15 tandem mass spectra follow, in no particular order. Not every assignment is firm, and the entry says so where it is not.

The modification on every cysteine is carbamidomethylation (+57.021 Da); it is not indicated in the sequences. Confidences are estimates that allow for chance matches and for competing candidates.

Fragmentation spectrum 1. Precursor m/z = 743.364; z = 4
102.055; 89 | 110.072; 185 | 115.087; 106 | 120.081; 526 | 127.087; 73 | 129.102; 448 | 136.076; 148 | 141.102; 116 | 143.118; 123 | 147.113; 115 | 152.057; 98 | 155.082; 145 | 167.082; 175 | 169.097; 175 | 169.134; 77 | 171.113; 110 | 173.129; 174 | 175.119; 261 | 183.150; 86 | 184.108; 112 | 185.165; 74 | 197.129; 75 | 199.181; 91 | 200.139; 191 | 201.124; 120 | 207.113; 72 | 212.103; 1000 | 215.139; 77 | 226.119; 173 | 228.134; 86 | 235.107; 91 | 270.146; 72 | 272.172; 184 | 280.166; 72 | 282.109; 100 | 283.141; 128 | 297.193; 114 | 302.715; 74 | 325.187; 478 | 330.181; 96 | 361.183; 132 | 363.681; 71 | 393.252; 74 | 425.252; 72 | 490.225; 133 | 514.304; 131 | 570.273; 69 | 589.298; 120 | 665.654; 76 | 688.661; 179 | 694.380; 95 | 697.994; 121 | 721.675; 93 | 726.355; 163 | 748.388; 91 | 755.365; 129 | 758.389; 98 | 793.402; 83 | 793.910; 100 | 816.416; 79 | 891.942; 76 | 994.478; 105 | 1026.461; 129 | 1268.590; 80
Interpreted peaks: none
Plausible peptides: unassigned

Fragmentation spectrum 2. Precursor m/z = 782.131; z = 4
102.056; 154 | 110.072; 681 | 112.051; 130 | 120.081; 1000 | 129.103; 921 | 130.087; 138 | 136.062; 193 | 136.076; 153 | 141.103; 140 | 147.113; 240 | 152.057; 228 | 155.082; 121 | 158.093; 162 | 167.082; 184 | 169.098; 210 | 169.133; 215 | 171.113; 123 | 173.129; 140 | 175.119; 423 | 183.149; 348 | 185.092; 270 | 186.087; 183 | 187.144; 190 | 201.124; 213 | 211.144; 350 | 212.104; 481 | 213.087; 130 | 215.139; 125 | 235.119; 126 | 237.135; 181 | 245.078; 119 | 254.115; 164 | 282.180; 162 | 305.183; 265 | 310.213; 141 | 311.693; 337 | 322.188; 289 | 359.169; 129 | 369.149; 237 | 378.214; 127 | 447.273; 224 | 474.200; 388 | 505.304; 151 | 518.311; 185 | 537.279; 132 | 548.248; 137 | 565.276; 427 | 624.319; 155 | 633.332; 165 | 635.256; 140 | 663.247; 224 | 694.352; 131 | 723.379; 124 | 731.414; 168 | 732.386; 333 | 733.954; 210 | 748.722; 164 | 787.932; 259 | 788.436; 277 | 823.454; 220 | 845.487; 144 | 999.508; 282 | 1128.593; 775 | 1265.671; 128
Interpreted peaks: none
Plausible peptides: unidentified

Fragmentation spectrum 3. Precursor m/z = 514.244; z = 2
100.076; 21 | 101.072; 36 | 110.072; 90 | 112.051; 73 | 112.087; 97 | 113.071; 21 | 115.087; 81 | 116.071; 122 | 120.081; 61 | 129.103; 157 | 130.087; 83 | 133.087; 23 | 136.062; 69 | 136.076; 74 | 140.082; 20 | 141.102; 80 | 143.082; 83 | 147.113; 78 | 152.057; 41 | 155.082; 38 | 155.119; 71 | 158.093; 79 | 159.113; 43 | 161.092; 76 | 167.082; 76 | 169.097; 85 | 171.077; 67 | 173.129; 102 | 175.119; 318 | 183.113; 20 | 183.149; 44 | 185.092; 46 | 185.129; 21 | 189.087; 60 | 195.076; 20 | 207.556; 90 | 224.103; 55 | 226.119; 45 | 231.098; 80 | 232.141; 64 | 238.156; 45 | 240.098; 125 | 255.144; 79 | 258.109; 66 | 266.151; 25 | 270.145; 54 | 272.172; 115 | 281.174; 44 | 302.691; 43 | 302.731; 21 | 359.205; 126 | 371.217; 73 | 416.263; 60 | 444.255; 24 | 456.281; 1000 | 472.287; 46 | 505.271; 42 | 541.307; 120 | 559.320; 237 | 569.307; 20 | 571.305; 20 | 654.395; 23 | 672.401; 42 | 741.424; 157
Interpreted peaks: [(175.119, "y(1)"), (272.172, "y(2)"), (359.205, "y(3)"), (472.287, "y(4)"), (559.320, "y(5)"), (672.401, "y(6)"), (189.087, "b(2)"), (158.093, "y(1)-17"), (255.144, "y(2)-17"), (541.307, "y(5)-18"), (654.395, "y(6)-18"), (741.424, "y(7)-98"), (371.217, "y(7)-98^2"), (171.077, "b(2)-18"), (258.109, "b(3)-98"), (571.305, "b(6)-98"), (161.092, "a(2)"), (112.087, "immonium R-17")]
Plausible peptides:
* STS(ph)ISISPR (0.98)
Bond coverage: 7 of 8

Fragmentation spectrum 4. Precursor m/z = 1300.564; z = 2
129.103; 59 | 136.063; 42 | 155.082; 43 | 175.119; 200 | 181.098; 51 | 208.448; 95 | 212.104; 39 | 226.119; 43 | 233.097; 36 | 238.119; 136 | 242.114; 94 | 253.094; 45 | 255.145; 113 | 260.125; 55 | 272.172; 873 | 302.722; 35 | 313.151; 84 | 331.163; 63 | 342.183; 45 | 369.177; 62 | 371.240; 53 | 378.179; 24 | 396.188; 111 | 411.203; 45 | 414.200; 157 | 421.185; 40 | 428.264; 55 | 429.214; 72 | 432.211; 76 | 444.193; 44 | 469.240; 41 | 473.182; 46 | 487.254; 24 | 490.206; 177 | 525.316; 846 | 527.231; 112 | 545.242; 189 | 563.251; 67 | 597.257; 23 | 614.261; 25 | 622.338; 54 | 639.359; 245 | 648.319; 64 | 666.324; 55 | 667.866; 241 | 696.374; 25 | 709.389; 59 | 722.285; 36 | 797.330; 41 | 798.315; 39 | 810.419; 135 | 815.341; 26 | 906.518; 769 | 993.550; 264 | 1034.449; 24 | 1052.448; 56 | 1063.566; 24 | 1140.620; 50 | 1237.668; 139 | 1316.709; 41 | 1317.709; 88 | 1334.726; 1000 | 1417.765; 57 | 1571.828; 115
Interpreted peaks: [(175.119, "y(1)"), (272.172, "y(2)"), (371.240, "y(3)"), (428.264, "y(4)"), (525.316, "y(5)"), (639.359, "y(6)"), (906.518, "y(9)"), (993.550, "y(10)"), (1140.620, "y(11)"), (1237.668, "y(12)"), (1334.726, "y(13)"), (667.866, "y(13)^2"), (260.125, "b(3)"), (331.163, "b(4)"), (432.211, "b(5)"), (563.251, "b(6)"), (255.145, "y(2)-17"), (622.338, "y(6)-17"), (1316.709, "y(13)-18"), (1317.709, "y(13)-17"), (1417.765, "y(14)-98"), (709.389, "y(14)-98^2"), (1571.828, "y(16)-98"), (242.114, "b(3)-18"), (313.151, "b(4)-18"), (414.200, "b(5)-18"), (545.242, "b(6)-18"), (155.082, "int. PG"), (212.104, "int. NP"), (233.097, "int. TM"), (342.183, "int. PPF"), (429.214, "int. PPFS")]
Plausible peptides:
* TSAATMSS(ph)NPGT(ph)PPFSPGLNPGVPR (0.55)
* TSAATMS(ph)SNPGT(ph)PPFSPGLNPGVPR (0.45)

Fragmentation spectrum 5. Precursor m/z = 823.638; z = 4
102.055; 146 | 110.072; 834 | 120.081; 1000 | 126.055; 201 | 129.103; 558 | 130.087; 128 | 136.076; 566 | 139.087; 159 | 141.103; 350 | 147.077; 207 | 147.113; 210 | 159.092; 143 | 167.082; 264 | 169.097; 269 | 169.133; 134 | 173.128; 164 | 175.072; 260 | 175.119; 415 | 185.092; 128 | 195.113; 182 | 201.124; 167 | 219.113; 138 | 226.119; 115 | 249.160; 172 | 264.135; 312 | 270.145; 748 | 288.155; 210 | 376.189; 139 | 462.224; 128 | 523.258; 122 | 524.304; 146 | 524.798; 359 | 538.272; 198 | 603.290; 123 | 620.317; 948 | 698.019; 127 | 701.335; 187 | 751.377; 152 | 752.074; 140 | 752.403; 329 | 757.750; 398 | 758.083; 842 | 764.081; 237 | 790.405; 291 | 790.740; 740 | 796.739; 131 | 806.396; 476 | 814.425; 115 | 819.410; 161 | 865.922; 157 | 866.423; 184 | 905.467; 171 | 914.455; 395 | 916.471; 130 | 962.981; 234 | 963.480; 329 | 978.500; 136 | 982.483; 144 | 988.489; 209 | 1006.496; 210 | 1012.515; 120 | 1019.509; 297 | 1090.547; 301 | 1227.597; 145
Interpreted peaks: [(175.119, "y(1)"), (523.258, "y(4)"), (620.317, "y(5)"), (806.396, "y(6)"), (905.467, "y(7)"), (1019.509, "y(8)"), (1090.547, "y(9)"), (1227.597, "y(10)"), (865.922, "y(15)^2"), (914.455, "y(16)^2"), (962.981, "y(17)^2"), (1006.496, "y(18)^2"), (175.072, "b(2)"), (288.155, "b(3)"), (751.377, "b(7)"), (603.290, "y(5)-17"), (270.145, "b(3)-18"), (988.489, "b(10)-98"), (147.077, "a(2)"), (141.103, "int. PA-28"), (167.082, "int. PS-18"), (169.097, "int. PA"), (173.128, "int. SL-28"), (185.092, "int. PS"), (195.113, "int. PP"), (201.124, "int. SL"), (110.072, "immonium H"), (120.081, "immonium F"), (136.076, "immonium Y"), (159.092, "immonium W"), (866.423, "y(15)^2 isotope"), (963.480, "y(17)^2 isotope")]
Plausible peptides:
* SSLYGSRPAS(ph)PPSPPPVGSYHANVWPFSNR (0.70)
* SSLYGSRPASPPS(ph)PPPVGSYHANVWPFSNR (0.25)

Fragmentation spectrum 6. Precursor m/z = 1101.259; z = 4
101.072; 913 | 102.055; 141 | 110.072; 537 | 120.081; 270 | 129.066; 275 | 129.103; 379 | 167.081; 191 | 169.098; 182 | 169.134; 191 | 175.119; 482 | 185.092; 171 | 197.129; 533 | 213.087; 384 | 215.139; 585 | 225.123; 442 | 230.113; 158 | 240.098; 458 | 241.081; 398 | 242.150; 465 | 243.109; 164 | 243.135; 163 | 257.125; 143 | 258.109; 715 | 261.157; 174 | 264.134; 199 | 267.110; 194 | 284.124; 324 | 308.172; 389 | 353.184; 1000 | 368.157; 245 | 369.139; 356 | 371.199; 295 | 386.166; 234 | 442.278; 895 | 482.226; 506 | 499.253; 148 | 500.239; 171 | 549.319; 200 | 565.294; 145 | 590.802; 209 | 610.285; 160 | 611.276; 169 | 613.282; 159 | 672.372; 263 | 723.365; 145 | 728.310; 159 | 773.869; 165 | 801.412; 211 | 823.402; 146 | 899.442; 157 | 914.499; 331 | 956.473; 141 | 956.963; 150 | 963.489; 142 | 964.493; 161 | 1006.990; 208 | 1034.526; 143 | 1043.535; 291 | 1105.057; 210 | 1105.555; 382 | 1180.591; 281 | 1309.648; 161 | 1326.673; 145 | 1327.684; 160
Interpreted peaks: none
Plausible peptides: none found

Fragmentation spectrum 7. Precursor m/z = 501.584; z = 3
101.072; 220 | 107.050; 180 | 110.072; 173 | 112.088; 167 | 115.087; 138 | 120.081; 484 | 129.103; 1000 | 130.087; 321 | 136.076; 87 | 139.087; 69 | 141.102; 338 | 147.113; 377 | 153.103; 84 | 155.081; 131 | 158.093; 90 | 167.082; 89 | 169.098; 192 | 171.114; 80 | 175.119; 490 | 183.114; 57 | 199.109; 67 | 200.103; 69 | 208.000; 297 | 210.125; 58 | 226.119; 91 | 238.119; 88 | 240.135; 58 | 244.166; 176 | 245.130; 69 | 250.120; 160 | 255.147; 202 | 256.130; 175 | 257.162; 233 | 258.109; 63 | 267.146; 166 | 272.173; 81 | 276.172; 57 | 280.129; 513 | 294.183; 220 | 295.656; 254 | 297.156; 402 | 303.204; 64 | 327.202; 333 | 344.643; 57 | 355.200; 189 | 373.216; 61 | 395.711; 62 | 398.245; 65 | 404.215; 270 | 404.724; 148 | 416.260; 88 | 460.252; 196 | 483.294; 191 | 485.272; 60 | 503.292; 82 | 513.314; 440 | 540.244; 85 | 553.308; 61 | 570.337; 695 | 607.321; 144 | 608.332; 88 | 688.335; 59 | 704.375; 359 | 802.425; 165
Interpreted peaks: [(175.119, "y(1)"), (416.260, "y(3)"), (513.314, "y(4)"), (257.162, "y(4)^2"), (570.337, "y(5)"), (169.098, "b(2)"), (297.156, "b(3)"), (540.244, "b(5)"), (158.093, "y(1)-17"), (553.308, "y(5)-17"), (280.129, "b(3)-17"), (141.102, "a(2)"), (101.072, "immonium Q"), (112.088, "immonium R-17")]
Plausible peptides:
* PAQENIS(ph)LGPQIR (0.99)
Bond coverage: 7 of 12

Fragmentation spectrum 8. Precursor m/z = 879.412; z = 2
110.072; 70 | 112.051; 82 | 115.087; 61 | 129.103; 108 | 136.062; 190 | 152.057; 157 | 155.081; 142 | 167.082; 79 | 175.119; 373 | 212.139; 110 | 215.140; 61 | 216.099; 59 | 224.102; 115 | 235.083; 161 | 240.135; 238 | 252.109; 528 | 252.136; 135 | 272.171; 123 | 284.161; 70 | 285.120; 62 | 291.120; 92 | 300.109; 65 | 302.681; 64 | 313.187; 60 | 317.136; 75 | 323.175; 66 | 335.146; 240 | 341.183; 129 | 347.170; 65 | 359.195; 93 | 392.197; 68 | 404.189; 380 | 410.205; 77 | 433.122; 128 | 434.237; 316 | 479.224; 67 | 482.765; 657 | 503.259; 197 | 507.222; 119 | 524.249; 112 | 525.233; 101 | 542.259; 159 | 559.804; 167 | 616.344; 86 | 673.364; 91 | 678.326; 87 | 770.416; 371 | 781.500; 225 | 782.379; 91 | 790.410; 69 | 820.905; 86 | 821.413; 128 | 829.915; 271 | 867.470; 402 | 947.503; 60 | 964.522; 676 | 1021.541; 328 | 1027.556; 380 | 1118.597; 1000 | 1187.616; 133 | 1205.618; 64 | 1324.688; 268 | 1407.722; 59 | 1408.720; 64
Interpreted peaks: [(175.119, "y(1)"), (347.170, "y(3)"), (404.189, "y(4)"), (503.259, "y(5)"), (616.344, "y(6)"), (673.364, "y(7)"), (770.416, "y(8)"), (867.470, "y(9)"), (434.237, "y(9)^2"), (964.522, "y(10)"), (482.765, "y(10)^2"), (1021.541, "y(11)"), (1118.597, "y(12)"), (559.804, "y(12)^2"), (359.195, "b(4)"), (947.503, "y(10)-17"), (1187.616, "y(13)-98"), (240.135, "b(3)-18"), (341.183, "b(4)-18"), (542.259, "b(6)-98"), (155.081, "int. PG"), (215.140, "int. LT"), (216.099, "int. TN"), (252.136, "int. PGP")]
Plausible peptides:
* GSLTNS(ph)PGPPPGLVGGDR (0.90)
* GSLT(ph)NSPGPPPGLVGGDR (0.10)
Bond coverage: 12 of 17

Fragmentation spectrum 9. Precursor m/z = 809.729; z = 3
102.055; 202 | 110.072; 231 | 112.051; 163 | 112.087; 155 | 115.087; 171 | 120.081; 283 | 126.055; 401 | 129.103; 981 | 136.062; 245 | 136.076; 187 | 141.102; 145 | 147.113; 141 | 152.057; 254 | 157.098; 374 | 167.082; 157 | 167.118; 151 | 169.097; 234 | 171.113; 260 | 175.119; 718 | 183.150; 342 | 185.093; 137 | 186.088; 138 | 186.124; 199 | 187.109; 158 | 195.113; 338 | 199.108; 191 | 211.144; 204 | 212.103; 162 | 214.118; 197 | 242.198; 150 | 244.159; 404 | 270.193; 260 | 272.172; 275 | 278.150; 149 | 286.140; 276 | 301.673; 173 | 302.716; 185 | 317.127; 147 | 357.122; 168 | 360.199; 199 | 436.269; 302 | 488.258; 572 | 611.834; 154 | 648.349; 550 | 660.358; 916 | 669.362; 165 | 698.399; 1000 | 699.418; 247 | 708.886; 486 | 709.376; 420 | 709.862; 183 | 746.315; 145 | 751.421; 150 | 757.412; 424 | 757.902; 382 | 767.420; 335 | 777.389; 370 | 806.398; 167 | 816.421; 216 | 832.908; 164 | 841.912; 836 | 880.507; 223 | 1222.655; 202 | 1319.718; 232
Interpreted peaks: [(175.119, "y(1)"), (360.199, "y(4)"), (488.258, "y(6)"), (698.399, "y(8)"), (806.398, "y(17)^2"), (157.098, "b(2)"), (286.140, "b(3)"), (767.420, "y(9)-98"), (880.507, "y(10)-98"), (1222.655, "y(14)-98"), (611.834, "y(14)-98^2"), (1319.718, "y(15)-98"), (660.358, "y(15)-98^2"), (708.886, "y(16)-98^2"), (757.412, "y(17)-98^2"), (129.103, "a(2)"), (167.082, "int. PS-18"), (167.118, "int. PP-28"), (171.113, "int. LG"), (183.150, "int. PL-28"), (185.093, "int. PS"), (186.088, "int. NA"), (195.113, "int. PP"), (199.108, "int. TP"), (211.144, "int. PL"), (317.127, "int. MNA"), (102.055, "immonium E"), (112.087, "immonium R-17"), (709.376, "y(16)-98^2 isotope"), (757.902, "y(17)-98^2 isotope")]
Plausible peptides:
* GVEMNAITPPPPSSALS(ph)PLGAAGGR (0.98)
Bond coverage: 7 of 24

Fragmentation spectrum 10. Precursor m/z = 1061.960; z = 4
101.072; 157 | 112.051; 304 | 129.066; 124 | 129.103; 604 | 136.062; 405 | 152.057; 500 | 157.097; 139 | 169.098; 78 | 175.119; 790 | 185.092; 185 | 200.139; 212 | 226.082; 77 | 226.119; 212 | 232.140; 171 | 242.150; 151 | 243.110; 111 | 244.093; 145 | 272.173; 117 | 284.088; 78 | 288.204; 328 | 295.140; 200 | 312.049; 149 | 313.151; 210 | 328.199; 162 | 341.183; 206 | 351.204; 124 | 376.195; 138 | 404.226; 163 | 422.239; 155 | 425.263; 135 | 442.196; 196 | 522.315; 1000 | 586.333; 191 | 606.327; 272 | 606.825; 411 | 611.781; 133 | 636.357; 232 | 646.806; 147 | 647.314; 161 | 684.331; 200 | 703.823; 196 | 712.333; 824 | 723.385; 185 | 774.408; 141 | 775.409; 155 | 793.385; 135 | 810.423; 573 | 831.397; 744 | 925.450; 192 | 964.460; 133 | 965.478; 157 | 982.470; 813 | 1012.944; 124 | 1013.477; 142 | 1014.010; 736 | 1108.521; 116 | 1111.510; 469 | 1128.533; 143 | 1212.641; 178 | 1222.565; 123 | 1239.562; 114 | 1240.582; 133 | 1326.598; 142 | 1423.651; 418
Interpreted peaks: none
Plausible peptides: unknown

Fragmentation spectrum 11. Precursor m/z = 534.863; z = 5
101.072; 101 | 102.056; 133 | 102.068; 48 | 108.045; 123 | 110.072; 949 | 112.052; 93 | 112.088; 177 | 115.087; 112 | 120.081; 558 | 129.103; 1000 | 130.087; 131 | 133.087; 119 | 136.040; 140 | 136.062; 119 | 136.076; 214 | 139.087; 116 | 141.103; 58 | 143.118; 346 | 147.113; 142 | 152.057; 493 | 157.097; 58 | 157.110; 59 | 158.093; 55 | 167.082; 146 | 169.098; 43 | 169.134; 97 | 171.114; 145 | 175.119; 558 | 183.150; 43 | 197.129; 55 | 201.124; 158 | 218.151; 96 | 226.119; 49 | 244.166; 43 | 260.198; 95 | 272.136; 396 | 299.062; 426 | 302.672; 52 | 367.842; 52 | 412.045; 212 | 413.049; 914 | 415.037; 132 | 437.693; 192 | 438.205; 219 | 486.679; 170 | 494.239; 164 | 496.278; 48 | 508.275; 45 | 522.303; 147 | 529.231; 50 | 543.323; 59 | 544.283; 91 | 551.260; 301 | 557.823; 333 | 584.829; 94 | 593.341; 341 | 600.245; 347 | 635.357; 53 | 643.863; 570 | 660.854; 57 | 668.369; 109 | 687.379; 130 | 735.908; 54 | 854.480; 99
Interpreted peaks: none
Plausible peptides: unassigned

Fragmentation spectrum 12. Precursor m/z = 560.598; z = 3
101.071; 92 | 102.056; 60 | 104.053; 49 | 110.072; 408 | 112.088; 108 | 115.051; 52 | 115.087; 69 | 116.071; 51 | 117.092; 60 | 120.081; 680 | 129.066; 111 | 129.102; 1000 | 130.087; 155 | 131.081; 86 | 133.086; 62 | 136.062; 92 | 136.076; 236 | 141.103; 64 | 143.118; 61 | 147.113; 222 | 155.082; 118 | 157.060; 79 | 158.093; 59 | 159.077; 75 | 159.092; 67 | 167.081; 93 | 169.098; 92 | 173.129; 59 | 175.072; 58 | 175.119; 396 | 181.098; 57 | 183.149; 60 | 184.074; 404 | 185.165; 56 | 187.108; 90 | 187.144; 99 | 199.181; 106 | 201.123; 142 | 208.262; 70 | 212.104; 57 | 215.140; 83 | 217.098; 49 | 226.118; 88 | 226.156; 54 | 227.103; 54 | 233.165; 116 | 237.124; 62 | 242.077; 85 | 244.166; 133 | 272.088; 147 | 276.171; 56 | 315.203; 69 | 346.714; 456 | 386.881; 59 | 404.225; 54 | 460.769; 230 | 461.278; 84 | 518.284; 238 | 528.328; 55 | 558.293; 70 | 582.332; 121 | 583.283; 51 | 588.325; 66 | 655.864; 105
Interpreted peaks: [(175.119, "y(1)"), (346.714, "y(5)^2"), (404.225, "y(6)^2"), (460.769, "y(7)^2"), (518.284, "y(8)^2"), (582.332, "y(9)^2"), (655.864, "y(10)^2"), (158.093, "y(1)-17"), (528.328, "y(4)-17"), (272.088, "b(3)-98"), (112.088, "immonium R-17"), (120.081, "immonium F"), (461.278, "y(7)^2 isotope")]
Plausible peptides:
* S(ph)DSFKDIDFTLRR (0.70)
* SDS(ph)FKDIDFTLRR (0.25)

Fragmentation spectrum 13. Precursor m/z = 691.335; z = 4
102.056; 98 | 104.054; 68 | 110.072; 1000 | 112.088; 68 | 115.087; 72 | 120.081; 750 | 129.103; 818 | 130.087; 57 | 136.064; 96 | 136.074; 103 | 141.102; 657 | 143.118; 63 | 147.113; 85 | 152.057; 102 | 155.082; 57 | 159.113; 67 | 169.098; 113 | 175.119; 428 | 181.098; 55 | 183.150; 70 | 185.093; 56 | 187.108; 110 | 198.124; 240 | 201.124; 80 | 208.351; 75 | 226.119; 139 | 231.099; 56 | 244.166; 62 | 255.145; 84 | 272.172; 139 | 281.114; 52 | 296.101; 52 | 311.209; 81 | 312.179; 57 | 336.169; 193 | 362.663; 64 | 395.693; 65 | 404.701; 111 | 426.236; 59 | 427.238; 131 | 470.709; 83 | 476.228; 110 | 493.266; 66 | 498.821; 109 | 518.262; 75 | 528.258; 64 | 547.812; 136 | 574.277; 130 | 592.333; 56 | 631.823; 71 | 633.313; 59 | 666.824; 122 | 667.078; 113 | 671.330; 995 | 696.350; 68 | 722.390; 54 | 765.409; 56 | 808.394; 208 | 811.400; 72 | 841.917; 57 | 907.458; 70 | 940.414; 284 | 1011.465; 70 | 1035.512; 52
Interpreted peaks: none
Plausible peptides: unidentified

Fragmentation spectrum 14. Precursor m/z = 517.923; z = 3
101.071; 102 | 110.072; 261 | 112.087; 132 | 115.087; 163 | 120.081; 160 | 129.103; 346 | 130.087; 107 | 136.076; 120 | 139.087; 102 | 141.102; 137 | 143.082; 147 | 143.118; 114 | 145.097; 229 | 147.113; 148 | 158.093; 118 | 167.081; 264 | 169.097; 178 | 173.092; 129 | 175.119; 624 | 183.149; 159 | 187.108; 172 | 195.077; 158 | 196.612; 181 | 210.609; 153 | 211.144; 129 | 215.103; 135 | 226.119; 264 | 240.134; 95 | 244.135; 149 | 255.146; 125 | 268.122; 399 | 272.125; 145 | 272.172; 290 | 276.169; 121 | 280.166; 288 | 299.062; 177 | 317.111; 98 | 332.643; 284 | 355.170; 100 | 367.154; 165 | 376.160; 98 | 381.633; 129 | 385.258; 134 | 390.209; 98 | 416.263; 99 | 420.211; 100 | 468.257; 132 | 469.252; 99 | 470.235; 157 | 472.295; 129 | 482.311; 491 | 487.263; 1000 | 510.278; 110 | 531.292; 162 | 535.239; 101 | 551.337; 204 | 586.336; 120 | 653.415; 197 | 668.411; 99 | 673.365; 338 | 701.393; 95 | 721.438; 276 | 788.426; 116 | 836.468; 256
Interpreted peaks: none
Plausible peptides: none found

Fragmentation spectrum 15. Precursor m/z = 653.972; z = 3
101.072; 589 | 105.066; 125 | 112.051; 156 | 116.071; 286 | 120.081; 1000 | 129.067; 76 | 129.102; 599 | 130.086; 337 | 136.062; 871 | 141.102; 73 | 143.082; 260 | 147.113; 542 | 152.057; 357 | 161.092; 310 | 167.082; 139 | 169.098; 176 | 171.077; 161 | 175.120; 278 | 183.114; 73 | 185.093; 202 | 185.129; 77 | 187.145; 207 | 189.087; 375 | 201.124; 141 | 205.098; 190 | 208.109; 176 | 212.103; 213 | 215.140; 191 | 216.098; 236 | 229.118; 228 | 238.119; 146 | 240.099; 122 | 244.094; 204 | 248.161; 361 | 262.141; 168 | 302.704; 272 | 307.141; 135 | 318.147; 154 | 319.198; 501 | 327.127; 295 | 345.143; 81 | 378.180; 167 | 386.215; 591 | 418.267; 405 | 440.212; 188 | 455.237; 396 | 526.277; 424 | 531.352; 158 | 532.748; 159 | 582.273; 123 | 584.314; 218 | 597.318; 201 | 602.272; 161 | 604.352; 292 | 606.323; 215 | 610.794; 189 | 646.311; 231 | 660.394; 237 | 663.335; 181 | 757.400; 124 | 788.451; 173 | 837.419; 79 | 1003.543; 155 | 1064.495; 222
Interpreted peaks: [(147.113, "y(1)"), (248.161, "y(2)"), (319.198, "y(3)"), (418.267, "y(4)"), (531.352, "y(5)"), (660.394, "y(6)"), (788.451, "y(7)"), (1003.543, "y(9)"), (189.087, "b(2)"), (129.102, "y(1)-18"), (130.086, "y(1)-17"), (116.071, "y(2)-17^2"), (201.124, "y(4)-17^2"), (386.215, "y(7)-17^2"), (171.077, "b(2)-18"), (318.147, "b(3)-18"), (161.092, "a(2)"), (216.098, "int. GAS"), (101.072, "immonium Q"), (120.081, "immonium F")]
Plausible peptides:
* STFGASS(ph)PAASQQEIVATK (0.65)
* STFGAS(ph)SPAASQQEIVATK (0.25)
* STFGASSPAAS(ph)QQEIVATK (0.10)

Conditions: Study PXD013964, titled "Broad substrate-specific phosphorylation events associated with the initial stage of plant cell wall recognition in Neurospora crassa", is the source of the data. Sample organism: Neurospora crassa. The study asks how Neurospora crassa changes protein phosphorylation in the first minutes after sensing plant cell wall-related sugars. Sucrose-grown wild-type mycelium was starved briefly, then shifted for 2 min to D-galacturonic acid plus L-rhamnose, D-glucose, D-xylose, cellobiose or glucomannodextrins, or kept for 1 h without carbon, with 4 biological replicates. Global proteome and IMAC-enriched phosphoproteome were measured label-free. Instrument: Q Exactive.